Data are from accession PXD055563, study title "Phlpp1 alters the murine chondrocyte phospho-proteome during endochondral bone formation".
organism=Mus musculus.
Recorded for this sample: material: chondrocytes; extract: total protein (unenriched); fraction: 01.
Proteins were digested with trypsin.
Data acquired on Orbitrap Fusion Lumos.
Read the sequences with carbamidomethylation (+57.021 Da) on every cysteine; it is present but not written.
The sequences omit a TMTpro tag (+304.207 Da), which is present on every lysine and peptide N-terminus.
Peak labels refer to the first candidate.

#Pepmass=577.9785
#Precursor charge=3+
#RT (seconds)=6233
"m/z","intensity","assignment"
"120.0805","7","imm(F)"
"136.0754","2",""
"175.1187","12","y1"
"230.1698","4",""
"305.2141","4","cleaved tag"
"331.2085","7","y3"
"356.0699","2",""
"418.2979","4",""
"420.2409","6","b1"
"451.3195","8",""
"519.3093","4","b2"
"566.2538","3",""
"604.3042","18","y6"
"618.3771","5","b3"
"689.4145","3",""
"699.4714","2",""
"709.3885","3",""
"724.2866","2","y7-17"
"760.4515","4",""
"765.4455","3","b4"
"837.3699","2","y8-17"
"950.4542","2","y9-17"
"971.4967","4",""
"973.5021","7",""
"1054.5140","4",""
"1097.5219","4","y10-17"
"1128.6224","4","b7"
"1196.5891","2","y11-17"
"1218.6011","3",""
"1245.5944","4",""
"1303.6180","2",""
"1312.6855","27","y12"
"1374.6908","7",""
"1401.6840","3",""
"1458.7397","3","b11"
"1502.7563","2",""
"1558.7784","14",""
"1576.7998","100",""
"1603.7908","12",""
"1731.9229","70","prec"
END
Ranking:
#1 DVVFLIDGSEGVR plus a sodium ion in place of a proton (+21.982 Da), site not determined (0.90)
Organism: Mus musculus